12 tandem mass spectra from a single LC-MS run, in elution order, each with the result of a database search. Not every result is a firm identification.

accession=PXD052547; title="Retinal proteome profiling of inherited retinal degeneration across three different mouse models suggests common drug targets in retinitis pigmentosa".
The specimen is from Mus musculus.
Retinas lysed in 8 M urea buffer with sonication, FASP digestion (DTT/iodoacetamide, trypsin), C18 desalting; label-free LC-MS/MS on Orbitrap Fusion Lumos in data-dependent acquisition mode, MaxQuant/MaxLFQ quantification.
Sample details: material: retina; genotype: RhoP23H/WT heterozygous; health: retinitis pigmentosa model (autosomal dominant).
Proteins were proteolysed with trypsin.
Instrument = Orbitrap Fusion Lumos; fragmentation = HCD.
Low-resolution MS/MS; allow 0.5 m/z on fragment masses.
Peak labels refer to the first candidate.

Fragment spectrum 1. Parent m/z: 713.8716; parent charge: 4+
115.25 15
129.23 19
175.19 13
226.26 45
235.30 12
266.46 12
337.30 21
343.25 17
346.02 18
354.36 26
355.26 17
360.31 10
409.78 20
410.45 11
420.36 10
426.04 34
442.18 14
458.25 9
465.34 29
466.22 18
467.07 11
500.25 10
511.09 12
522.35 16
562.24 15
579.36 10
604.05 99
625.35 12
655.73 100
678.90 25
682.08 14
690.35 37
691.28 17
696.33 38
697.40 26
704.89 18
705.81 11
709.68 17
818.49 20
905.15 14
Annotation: 175.19 y1; 511.09 y4; 625.35 y5; 426.04 y7^2+; 655.73 y11^2+; 905.15 y16^2+; 604.05 y16^3+; 678.90 y18^3+; 226.26 b2; 465.34 b5; 562.24 b6; 690.35 b7; 346.02 b7^2+; 818.49 b8; 409.78 b8^2+; 458.25 b9^2+; 522.35 b10^2+; 691.28 b7 M+1
ID: KPPAAPQQPQPPAPHPPQHPQNQAHR at M+1
Est. probability: 75%
Other possibilities: KPPAAPQQPQPPAPHPPQHPQ(+0.98)NQAHR (prob. 5%)

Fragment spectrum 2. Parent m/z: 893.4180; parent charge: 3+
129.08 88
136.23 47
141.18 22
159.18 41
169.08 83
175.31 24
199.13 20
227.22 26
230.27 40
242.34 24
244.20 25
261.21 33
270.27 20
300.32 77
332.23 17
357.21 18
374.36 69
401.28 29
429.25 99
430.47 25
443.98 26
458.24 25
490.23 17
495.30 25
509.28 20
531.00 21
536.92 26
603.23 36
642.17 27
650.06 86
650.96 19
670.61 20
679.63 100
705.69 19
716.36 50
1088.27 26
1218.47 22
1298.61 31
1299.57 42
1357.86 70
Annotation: 261.21 y2; 332.23 y3; 443.98 y8^2+; 536.92 y9^2+; 1298.61 y11; 531.00 y13^3+; 242.34 b2; 458.24 b4; 495.30 b8^2+; 1088.27 b9; 129.08 y1-H2O; 244.20 y2-NH3; 650.06 y11^2+ or y16^3+; 136.23 imm Y; 159.18 imm W
ID: KLSEC(+57.02)LQ(+0.98)EVYEPEWPGRDEANK
Est. probability: 35%
Other possibilities: none found

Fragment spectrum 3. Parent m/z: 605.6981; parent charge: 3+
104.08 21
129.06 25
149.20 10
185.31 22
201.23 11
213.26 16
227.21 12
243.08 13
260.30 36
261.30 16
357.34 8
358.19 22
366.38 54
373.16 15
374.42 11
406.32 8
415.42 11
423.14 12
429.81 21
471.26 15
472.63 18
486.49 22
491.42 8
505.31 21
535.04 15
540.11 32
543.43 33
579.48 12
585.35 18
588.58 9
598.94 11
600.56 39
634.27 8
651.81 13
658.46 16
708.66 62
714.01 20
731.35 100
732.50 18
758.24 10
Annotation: none
ID: none found

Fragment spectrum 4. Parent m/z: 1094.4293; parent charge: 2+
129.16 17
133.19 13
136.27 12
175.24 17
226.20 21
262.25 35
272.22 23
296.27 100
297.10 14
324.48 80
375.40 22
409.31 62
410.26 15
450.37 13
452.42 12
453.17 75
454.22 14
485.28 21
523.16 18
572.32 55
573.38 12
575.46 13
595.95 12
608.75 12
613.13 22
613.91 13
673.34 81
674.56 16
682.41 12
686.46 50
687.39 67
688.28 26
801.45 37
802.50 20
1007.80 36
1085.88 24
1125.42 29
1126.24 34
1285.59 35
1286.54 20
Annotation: 175.24 y1; 262.25 y2; 409.31 y3; 572.32 y4; 673.34 y5; 801.45 y6; 1285.59 y10; 453.17 b3; 613.13 b4; 133.19 a1; 296.27 a2; 136.27 imm Y; 410.26 y3 M+1; 454.22 b3 M+1; 573.38 y4 M+1; 802.50 y6 M+1; 1286.54 y10 M+1
ID: C(+57.02)YEC(+57.02)SSDC(+57.02)PNLQTYFSR at M+1
Est. probability: 70%
Other possibilities: C(+57.02)YEC(+57.02)SSDC(+57.02)PN(+0.98)LQTYFSR (prob. 10%); C(+57.02)YEC(+57.02)SSDC(+57.02)PNLQ(+0.98)TYFSR (prob. 5%)

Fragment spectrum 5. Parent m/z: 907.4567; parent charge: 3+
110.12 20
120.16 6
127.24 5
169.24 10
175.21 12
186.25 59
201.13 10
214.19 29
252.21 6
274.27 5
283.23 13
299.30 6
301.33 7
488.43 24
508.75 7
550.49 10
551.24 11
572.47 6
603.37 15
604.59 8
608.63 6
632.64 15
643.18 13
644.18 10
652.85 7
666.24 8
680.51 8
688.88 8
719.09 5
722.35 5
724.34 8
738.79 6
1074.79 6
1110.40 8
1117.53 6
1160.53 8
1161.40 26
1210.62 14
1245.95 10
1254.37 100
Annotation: none
ID: unidentified

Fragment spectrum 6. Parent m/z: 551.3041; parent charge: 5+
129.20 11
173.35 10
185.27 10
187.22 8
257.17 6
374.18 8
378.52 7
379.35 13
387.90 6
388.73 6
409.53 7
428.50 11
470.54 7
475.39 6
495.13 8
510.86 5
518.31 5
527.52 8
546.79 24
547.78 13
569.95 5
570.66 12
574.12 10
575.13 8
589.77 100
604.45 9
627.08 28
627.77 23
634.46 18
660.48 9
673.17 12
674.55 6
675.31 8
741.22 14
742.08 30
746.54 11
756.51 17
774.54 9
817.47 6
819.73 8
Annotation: 475.39 y4; 604.45 y5; 675.31 y6; 746.54 y7; 817.47 y8; 409.53 y8^2+; 634.46 y12^2+; 819.73 y16^2+; 546.79 y16^3+; 570.66 y17^3+; 589.77 y18^3+; 660.48 y20^3+; 574.12 b5; 774.54 b7; 387.90 b7^2+; 129.20 y1-H2O; 257.17 y2-H2O; 756.51 b7-H2O; 627.08 b13-H2O^2+ or y19^3+
ID: SKDDQVTVIGAGVTLHEALAAAESLKK at M+1
Est. probability: 90%
Other possibilities: none found
Protein's organism: Mus musculus

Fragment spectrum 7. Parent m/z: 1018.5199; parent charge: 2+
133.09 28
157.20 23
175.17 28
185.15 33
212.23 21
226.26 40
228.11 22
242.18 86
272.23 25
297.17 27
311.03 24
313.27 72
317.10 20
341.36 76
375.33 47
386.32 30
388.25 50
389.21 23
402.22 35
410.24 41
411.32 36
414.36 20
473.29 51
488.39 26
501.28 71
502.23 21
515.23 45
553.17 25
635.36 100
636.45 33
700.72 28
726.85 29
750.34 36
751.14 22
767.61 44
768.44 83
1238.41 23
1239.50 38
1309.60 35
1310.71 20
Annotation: 175.17 y1; 375.33 y3; 488.39 y4; 635.36 y5; 750.34 y6; 1239.50 y10; 768.44 y13^2+; 185.15 b2; 242.18 b3; 341.36 b4; 501.28 b5; 313.27 a4; 473.29 a5; 157.20 a2 or y1-H2O; 502.23 b5 M+1; 636.45 y5 M+1; 751.14 y6 M+1
ID: IAGVC(+57.02)PQAN(+0.98)VQFDFLTVR
Est. probability: 70%
Other possibilities: IAGVC(+57.02)PQANVQ(+0.98)FDFLTVR (prob. 15%); IAGVC(+57.02)PQ(+0.98)ANVQFDFLTVR (prob. 5%)
Protein's organism: Mus musculus

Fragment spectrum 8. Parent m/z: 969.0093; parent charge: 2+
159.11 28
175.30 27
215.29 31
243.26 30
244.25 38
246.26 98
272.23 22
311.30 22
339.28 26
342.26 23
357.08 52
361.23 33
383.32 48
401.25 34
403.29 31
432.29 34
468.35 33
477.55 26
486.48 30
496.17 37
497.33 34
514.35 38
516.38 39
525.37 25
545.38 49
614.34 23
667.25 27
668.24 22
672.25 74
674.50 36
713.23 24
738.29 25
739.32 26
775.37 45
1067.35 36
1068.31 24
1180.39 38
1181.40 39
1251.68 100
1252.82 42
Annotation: 175.30 y1; 403.29 y3; 516.38 y4; 672.25 y6; 244.25 b2; 357.08 b3; 339.28 b3-H2O; 525.37 b4-H2O; 159.11 imm W
ID: ENLWSSYLTK(+43.01)GVIVER
Est. probability: 40%
Other possibilities: none found

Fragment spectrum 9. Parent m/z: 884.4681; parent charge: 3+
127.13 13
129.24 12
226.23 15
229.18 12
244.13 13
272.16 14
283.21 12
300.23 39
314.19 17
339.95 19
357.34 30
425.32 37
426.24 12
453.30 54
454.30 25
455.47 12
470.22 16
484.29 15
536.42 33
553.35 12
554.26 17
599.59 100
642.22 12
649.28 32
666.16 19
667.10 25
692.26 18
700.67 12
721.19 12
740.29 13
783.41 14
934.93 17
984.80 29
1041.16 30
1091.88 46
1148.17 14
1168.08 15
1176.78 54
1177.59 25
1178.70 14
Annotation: 599.59 y5; 692.26 y12^2+; 934.93 y17^2+; 984.80 y18^2+; 1041.16 y19^2+; 1091.88 y20^2+; 1148.17 y21^2+; 1176.78 y22^2+; 129.24 b2; 300.23 b3; 357.34 b4; 470.22 b5; 783.41 b8; 484.29 y4-H2O; 283.21 b3-NH3; 453.30 b5-NH3; 553.35 b6-H2O; 554.26 b6-NH3; 272.16 a3
ID: AGK(+43.01)GLTIVGSVLEGTFLDNHPQAQR
Est. probability: 40%
Other possibilities: none found

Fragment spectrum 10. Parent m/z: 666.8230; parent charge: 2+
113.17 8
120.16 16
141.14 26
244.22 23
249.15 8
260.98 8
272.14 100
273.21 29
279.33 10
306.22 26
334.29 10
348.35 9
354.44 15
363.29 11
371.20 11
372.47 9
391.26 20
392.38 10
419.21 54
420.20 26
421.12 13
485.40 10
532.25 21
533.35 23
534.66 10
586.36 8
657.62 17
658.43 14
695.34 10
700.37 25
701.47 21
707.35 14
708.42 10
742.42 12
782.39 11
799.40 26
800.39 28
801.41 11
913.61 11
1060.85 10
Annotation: none
ID: no peptide assigned

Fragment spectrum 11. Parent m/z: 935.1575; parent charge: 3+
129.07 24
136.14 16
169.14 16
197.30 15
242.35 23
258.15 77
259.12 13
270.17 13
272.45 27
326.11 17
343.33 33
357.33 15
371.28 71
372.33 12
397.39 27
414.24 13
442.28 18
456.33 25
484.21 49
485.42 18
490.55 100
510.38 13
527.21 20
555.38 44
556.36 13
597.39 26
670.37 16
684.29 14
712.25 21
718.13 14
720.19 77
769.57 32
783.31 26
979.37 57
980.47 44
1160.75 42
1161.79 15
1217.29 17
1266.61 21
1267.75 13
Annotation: 397.39 y3; 510.38 y4; 597.39 y5; 783.31 y7; 979.37 y9; 490.55 y9^2+; 1266.61 y12; 1160.75 y21^2+; 1217.29 y22^2+; 129.07 b2; 258.15 b3; 371.28 b4; 484.21 b5; 555.38 b6; 670.37 b7; 684.29 b12^2+; 720.19 b13^2+; 769.57 b14^2+; 456.33 a5 or y13^3+; 712.25 y6 or y19^3+; 136.14 imm Y; 372.33 b4 M+1; 556.36 b6 M+1; 980.47 y9 M+1; 1267.75 y12 M+1
ID: GAEILADTFK(+43.01)DYAVSTVPVADSLHLK
Est. probability: 45%
Other possibilities: none found

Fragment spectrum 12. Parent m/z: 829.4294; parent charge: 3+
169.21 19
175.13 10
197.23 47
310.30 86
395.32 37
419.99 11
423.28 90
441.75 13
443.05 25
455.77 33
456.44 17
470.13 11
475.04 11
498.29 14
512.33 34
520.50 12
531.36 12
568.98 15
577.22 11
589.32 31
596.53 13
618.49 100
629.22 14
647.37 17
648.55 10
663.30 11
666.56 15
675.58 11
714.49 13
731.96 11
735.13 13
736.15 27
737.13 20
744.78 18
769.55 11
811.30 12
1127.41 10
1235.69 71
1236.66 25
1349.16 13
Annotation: 175.13 y1; 589.32 y5; 736.15 y6; 475.04 y8^2+; 596.53 y10^2+; 675.58 y12^2+; 731.96 y13^2+; 455.77 b9^2+; 512.33 b10^2+; 568.98 b11^2+; 769.55 b15^2+; 666.56 y12-H2O^2+; 498.29 a5
ID: GHM(+15.99)LADVVAIIGTQDIVFGEIDR at M+1
Est. probability: 40%
Other possibilities: none found